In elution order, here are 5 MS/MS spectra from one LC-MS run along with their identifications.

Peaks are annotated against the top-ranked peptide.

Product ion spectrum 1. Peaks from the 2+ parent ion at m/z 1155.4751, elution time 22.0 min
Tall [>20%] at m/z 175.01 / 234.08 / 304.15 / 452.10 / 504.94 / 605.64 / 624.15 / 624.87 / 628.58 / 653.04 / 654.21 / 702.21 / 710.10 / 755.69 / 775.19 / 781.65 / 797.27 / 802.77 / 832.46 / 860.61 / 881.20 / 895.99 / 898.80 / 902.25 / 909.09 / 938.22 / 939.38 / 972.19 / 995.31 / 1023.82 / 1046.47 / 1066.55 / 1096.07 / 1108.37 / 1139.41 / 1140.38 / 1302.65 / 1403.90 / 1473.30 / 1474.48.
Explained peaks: 452.10 y(4), 653.04 y(7), 710.10 y(8), 881.20 y(11), 938.22 y(12), 995.31 y(13), 1139.41 y(15), 1302.65 y(16), 1473.30 y(19), 895.99 y(22)++, 175.01 y(1) or b(2), 939.38 y(12) isotope, 1140.38 y(15) isotope, 1474.48 y(19) isotope
Assignment: SSGGSGSGPYGGGYGSGGGGGGGGSYGGR, probability 90%
Molecular formula: C92H132N32O39 | Intensity explained: 45% | Protein: Heterogeneous nuclear ribonucleoprotein A3 homolog 1 (P51968)

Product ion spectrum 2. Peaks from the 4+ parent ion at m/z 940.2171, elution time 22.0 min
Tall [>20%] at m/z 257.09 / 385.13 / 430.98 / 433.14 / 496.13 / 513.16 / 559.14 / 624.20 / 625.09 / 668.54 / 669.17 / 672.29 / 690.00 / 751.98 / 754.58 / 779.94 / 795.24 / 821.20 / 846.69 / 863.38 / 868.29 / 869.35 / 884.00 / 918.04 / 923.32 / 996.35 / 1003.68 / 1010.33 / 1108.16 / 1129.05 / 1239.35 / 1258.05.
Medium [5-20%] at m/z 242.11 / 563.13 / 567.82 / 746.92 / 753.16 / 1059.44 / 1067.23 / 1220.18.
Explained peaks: 430.98 y(3), 559.14 y(4), 672.29 y(5), 868.29 y(7), 996.35 y(8), 242.11 b(2), 1010.33 b(8)
Assignment: LQQQQQQQQQQQQQQQQQQQSQQPVLQQQR, probability 90%
Molecular formula: C151H249N57O56 | Intensity explained: 21% | Protein: Integrator complex subunit 7 (XELAEV_18028699mg, A0A974CSL3)

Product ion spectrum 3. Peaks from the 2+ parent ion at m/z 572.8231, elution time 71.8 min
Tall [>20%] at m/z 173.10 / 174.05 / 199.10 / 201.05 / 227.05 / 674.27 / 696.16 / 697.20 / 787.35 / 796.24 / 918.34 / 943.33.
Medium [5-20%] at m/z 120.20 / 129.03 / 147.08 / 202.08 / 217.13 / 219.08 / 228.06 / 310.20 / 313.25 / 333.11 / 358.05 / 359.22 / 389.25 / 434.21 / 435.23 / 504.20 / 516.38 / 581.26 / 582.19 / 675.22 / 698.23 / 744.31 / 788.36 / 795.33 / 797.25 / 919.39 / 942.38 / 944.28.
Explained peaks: 147.08 y(1), 389.25 y(4), 504.20 y(5), 674.27 y(7), 787.35 y(8), 918.34 y(9), 516.38 y(10)++, 227.05 b(2), 358.05 b(3), 129.03 y(1)-H2O, 199.10 a(2), 675.22 y(7) isotope, 788.36 y(8) isotope, 919.39 y(9) isotope
Assignment: LLMLGLDNAGK, probability 98%
Molecular formula: C50H89N13O15S | Intensity explained: 38% | Protein: ADP-ribosylation factor-like protein 2 (arl2.L, Q5HZL3)

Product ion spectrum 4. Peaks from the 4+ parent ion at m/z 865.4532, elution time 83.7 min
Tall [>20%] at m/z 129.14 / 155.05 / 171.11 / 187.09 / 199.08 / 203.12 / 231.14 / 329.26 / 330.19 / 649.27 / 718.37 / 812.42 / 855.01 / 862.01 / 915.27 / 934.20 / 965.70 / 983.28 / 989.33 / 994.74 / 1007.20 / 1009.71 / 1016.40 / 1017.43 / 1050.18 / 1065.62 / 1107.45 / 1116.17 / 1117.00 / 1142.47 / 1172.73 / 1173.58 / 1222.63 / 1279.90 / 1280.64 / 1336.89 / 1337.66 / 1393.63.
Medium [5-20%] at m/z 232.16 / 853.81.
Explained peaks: 915.27 y(15)++, 965.70 y(16)++, 1065.62 y(18)++, 1116.17 y(19)++, 1172.73 y(20)++, 1222.63 y(21)++, 1279.90 y(22)++, 853.81 y(22)+++, 1336.89 y(23)++, 1393.63 y(24)++, 231.14 b(2), 330.19 b(3), 129.14 y(1)-H2O, 1007.20 y(17)-H2O++, 203.12 a(2), 1016.40 b(10) or y(17)++, 1107.45 y(19)-H2O++ or y(19)-NH3++
Assignment: VMVVGSTINDVLTVTTPKETIQQEVKEEENK, probability 90%
Molecular formula: C148H252N38O54S | Intensity explained: 55% | Protein: Ubiquitin-like domain-containing protein (XELAEV_18045382mg, A0A974H478)

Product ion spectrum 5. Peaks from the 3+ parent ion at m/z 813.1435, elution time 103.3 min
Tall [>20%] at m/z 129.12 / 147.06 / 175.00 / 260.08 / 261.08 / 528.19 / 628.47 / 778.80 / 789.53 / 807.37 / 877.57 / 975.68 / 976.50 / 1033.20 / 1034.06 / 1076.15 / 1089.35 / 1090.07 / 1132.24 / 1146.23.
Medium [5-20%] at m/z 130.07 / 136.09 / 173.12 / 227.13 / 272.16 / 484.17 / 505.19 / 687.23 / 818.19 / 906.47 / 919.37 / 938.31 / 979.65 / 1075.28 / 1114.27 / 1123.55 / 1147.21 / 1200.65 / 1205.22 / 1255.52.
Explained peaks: 147.06 y(1), 260.08 y(2), 1255.52 b(12), 628.47 b(12)++, 976.50 b(18)++, 1033.20 b(19)++, 1090.07 b(20)++, 1146.23 b(21)++, 1132.24 y(21)-H2O++, 129.12 a(1) or y(1)-H2O, 807.37 precursor-H2O+++
Assignment: RQVLLSASEAAEVILRVDNIIK, probability 90%
Molecular formula: C107H189N31O33 | Intensity explained: 44% | Protein: T-complex protein 1 subunit beta (cct2.L, A0A1L8GYM0)

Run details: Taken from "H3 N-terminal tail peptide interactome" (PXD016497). The sample under study is from Xenopus laevis. The study asks why the histone variant H3.3, and in particular its serine 31, is required for Xenopus gastrulation. Biotinylated H3.3 N-terminal tail peptides (wild type, S31A, phospho-mimic S31D) were used as baits in pull-downs from interphase or mitotic Xenopus egg extracts to identify proteins attracted or repelled by the S31 change. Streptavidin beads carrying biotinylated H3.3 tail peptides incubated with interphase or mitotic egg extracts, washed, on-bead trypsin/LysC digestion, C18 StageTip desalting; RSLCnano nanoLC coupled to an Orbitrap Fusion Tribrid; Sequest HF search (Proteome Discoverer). Proteins were digested with trypsin. Fragmentation | HCD. Low-resolution MS/MS; allow 0.5 m/z on fragment masses.